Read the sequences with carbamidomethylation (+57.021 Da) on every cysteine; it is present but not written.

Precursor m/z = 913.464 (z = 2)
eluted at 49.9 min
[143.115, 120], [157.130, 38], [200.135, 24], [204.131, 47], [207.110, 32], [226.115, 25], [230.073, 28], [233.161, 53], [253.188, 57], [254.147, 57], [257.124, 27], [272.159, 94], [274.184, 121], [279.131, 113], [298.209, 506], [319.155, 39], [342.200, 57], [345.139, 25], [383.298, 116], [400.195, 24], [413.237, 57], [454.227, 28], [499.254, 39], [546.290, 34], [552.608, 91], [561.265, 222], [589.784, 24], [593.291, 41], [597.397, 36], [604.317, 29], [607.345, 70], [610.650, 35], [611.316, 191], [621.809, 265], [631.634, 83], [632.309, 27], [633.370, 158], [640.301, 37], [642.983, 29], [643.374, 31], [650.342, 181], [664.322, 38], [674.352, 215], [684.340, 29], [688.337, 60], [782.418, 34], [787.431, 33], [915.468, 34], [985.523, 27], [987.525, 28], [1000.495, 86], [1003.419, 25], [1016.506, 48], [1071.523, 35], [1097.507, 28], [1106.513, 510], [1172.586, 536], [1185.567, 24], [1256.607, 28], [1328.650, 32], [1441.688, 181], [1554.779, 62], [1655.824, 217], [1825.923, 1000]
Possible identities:
* GITINAANASMVHQVDGK, 0.99
Modifications: none; Formula: C76H128N24O26S; Intensity explained: 31%; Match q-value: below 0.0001; Protein: Elongation factor 2 (fusA, A0A1N5VJN9); Taxon: Cuniculiplasma divulgatum; Stretches of unproven order: G1-I2, S10-M11, V12-H13, Q14-V15, G17-K18
Marked peaks: 204.131 [y2] | 319.155 [y3] | 546.290 [y5] | 782.418 [y7] | 1000.495 [y9] | 1071.523 [y10] | 1185.567 [y11] | 593.291 [y11 2+] | 1256.607 [y12] | 664.322 [y13 2+] | 1441.688 [y14] | 1554.779 [y15] | 1655.824 [y16] | 272.159 [b3] | 254.147 [b3-H2O] | 632.309 [b13-NH3 2+] | 1825.923 [parent]

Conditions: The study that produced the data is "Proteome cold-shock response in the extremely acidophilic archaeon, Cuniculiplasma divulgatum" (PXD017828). The sample was taken from Cuniculiplasma divulgatum. The study asks how the acidophilic archaeon Cuniculiplasma divulgatum responds to a short cold shock. Triplicate exponential cultures grown at 37 °C were split; one half was placed at 0 °C for 3 h while the other half stayed at 37 °C, and intracellular proteomes were compared by label-free quantification. Sample conditions: strain: S5 (JCM 30642T); material: cells; medium: modified DSMZ medium 88. Proteolysis: trypsin.